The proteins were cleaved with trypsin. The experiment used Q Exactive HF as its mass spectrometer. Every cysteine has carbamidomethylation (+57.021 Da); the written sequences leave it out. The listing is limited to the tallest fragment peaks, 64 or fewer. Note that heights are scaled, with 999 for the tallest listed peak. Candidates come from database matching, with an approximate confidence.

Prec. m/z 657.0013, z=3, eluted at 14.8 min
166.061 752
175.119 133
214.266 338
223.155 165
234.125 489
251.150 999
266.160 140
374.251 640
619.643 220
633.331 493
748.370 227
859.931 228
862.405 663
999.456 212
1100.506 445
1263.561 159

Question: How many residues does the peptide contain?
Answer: Peptide length = 17 residues.

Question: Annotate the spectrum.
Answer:
  175.119 y1
  223.155 a2
  251.150 b2
  266.160 int HK
  374.251 y3
  633.331 y6
  859.931 y15^2+
  862.405 y8
  999.456 y9
  1100.506 y10
  1263.561 y11

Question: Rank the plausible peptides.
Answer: {"IHKDVLYTHNDSGDKAR": "very high"}

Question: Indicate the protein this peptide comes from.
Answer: Uncharacterized protein (DPMN_098192, A0A9D4LBL9), residues 53 to 69.

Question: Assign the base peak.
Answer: The peak at m/z 251.150 is assigned to b2, which represents the first 2 residues (IH), charge 1+.